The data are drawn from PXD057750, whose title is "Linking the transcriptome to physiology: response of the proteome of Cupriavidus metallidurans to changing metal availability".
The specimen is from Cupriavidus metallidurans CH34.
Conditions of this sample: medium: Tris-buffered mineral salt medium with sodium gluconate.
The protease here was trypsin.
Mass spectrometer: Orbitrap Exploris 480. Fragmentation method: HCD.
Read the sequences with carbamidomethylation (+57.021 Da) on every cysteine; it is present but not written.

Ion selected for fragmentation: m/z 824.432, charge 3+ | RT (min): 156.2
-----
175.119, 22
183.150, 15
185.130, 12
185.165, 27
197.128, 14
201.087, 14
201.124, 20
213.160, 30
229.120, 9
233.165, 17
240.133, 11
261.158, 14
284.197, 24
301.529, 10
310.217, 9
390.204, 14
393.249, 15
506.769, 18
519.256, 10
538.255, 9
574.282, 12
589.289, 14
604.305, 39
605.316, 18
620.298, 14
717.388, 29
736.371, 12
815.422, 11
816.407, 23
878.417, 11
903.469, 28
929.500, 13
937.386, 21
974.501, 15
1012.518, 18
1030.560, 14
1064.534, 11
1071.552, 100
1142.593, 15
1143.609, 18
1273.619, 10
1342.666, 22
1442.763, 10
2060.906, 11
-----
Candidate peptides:
- LFEETPVLTVAEAPAWLASEAAR, probability 99%
Modified residues: none
Monoisotopic mass: 2470.2744 Da
Explained intensity: 65%
Bonds covered: 14 of 22
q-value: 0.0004
Source protein: Ribosomal RNA small subunit methyltransferase I (yraL, Q1LHS3)
Protein positions: 209-231
Organism: Cupriavidus metallidurans
Stretches of unproven order: L1-F2, E4-T5, P6-V7, A11-E12, A18-A22
Ion assignments: y1 175.119; y6 604.305; y7 717.388; y8 903.469; y9 974.501; y10 1071.552; y11 1142.593; y13 1342.666; b2 261.158; b3 390.204; b5 620.298; b7 816.407; b8 929.500; b9 1030.560; b9-H2O 1012.518; a2 233.165; internal LA 185.130; internal VL-CO 185.165; internal PV 197.128; internal AE 201.087; internal TV 201.124; internal VL 213.160; internal APA 240.133